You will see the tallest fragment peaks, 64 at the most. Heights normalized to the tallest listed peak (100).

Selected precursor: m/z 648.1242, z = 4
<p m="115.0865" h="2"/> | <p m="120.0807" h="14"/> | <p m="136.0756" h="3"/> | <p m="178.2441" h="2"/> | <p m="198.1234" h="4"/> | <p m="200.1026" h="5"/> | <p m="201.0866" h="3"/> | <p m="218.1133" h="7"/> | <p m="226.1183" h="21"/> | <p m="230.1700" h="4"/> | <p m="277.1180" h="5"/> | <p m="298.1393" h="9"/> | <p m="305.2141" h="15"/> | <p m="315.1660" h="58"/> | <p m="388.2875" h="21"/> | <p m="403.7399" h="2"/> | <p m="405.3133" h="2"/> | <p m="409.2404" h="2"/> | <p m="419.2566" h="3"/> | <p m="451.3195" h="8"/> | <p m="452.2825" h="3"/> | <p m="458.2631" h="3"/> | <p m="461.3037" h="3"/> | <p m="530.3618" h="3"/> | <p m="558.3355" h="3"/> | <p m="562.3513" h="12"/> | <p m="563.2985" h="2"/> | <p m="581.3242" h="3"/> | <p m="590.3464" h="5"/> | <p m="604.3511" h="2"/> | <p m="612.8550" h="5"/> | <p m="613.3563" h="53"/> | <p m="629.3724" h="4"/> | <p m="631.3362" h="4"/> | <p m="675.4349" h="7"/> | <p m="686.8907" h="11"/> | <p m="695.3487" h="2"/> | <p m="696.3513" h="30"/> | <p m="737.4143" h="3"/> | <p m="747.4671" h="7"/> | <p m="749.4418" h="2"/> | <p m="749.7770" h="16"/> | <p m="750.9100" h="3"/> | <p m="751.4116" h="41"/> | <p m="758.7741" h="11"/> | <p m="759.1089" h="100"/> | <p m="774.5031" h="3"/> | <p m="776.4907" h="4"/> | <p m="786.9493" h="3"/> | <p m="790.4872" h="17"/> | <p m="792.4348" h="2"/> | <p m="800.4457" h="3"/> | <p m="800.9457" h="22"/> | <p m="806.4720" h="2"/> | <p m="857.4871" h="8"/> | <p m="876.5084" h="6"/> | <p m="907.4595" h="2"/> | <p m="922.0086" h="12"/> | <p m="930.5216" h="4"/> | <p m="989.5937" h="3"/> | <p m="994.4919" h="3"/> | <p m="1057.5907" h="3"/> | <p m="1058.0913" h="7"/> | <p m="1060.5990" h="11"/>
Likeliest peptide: (+304.21)-FEDPK(+304.21)FEVIEK(+304.21)PQA
Assignment confidence: high
Mods: a TMTpro tag on the N-terminus, a TMTpro tag on K5 and a TMTpro tag on K11; Molecular formula: C102[13C]21H192N20[15N]6O33; Calculated monoisotopic mass: 2588.4672 Da; Mass error: +0.2 ppm; Intensity explained: 75%; Cleavages seen: 11 of 13; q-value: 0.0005; Protein: ATP synthase peripheral stalk subunit F6, mitochondrial (ATP5PF, P18859); Observed mass: 2588.468 Da; Residues the ladder does not order: P4-K5, Q13-A14
Matched peaks: 120.0807 (F immonium); 198.1234 (int. PQ-CO); 200.1026 (y_2-H2O); 201.0866 (y_2-NH3); 218.1133 (y_2); 226.1183 (int. PQ); 277.1180 (int. FE); 298.1393 (y_3-NH3); 305.2141 (whole tag); 315.1660 (y_3); 452.2825 (b_1); 530.3618 (int. PK(+304.21)); 562.3513 (int. EK(+304.21)); 581.3242 (b_2); 604.3511 (b_5-H2O^2+); 613.3563 (b_5^2+); 675.4349 (int. IEK(+304.21)); 686.8907 (b_6^2+); 696.3513 (b_3); 747.4671 (y_4); 751.4116 (b_7^2+); 759.1089 (b_11^3+); 774.5031 (int. VIEK(+304.21)); 792.4348 (b_8-NH3^2+); 800.9457 (b_8^2+); 806.4720 (int. PK(+304.21)FE); 857.4871 (b_9^2+); 876.5084 (y_5); 922.0086 (b_10^2+); 989.5937 (y_6); 1060.5990 (y_13-H2O^2+)

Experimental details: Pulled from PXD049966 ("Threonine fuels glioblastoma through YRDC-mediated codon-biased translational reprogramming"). The sample was obtained from Homo sapiens. The sample: strain: GSC456; material: glioblastoma stem cells; health: glioblastoma; fraction: 04. Proteins were subjected to digestion with trypsin. These are HCD spectra acquired on Orbitrap Fusion Lumos.